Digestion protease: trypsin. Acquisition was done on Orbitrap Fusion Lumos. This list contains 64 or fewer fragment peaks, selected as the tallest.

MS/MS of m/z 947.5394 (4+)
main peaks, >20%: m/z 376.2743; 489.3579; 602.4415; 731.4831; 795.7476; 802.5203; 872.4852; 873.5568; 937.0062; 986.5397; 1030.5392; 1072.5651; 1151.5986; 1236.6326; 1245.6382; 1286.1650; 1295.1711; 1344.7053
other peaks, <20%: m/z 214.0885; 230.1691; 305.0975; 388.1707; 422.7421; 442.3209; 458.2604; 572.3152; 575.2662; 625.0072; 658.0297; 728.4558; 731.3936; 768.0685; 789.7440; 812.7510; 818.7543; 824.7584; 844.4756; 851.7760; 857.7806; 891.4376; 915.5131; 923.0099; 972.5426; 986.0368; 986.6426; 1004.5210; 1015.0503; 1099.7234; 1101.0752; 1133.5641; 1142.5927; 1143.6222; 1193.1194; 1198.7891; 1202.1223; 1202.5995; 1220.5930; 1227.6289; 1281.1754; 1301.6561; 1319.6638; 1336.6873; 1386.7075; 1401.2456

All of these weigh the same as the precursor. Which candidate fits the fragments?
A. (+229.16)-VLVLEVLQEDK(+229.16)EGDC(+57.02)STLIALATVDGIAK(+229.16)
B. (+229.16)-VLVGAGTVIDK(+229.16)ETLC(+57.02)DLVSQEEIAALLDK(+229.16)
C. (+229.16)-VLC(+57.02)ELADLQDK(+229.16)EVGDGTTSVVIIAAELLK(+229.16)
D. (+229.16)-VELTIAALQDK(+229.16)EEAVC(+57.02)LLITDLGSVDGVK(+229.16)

C; (+229.16)-VLC(+57.02)ELADLQDK(+229.16)EVGDGTTSVVIIAAELLK(+229.16).

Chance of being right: 99%
Fragment assignments:
intact tag 230.1691
y1 376.2743
b2 442.3209
y2 489.3579
y3 602.4415
b4 731.3936
y4 731.4831
y5 802.5203
b5 844.4756
b11 2+ 872.4852
y6 873.5568
b6 915.5131
b12 2+ 937.0062
b13 2+ 986.5397
y7 986.6426
b14 2+ 1015.0503
b7 1030.5392
b15 2+ 1072.5651
y8 1099.7234
b16 2+ 1101.0752
b17-H2O 2+ 1142.5927
b8 1143.6222
b17 2+ 1151.5986
b18-H2O 2+ 1193.1194
y9 1198.7891
b18 2+ 1202.1223
b19-H2O 2+ 1236.6326
b19 2+ 1245.6382
b20-H2O 2+ 1286.1650
b20 2+ 1295.1711
b21 2+ 1344.7053
b10 1386.7075
b22 2+ 1401.2456